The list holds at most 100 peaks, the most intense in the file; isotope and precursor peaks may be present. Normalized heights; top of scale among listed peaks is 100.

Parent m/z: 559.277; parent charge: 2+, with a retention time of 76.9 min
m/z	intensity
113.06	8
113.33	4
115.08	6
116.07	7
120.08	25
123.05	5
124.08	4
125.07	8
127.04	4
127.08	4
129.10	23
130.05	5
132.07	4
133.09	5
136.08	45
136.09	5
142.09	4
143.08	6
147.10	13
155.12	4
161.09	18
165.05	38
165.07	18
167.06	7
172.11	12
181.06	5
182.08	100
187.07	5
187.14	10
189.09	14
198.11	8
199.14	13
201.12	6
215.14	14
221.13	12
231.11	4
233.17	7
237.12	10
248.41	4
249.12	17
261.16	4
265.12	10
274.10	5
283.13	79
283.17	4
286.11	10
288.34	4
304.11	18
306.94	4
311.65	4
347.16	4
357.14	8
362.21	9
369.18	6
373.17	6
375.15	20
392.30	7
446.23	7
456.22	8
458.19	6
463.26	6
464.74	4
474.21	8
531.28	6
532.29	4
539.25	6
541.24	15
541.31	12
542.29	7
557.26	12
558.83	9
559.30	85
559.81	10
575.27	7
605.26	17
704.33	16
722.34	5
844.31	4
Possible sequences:
1. TSDAVTFITY: 0.99
Theoretical neutral mass: 1116.5339 Da
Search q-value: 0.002
Protein's organism: Homo sapiens
Order not fixed by the main ion series: T1-S2
Explained peaks: Imm-F (120.08), Imm-Y (136.08), a2 (161.09), y1 (182.08), int(DA) (187.07), int(IT-CO) (187.14), b2 (189.09), int(VT) (201.12), int(IT) (215.14), int(TF-CO) (221.13), int(TF-H2O) (231.11), int(FI-CO) (233.17), int(TF) (249.12), int(FI) (261.16), y2-H2O (265.12), int(SDA) (274.10), y2 (283.13), b3-H2O (286.11), b3 (304.11), a4 (347.16), b4-H2O (357.14), int(TFI) (362.21), int(SDAV) (373.17), b4 (375.15), int(TFIT) (463.26), b5 (474.21), b6-H2O (557.26), b6 (575.27), b7-H2O (704.33), b7 (722.34)

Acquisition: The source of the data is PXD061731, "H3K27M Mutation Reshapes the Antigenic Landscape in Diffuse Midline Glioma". The sample analysed here came from Homo sapiens. Sample details: strain: BT245; material: cells; genotype: H3K27M mutant (parental); health: diffuse midline glioma, H3K27-altered; treatment: untreated; medium: tumour stem medium; extract: HLA class I immunoprecipitation (W6/32). Sample preparation did not include digestion with a protease. Instrument and fragmentation method: Orbitrap Exploris 480, HCD.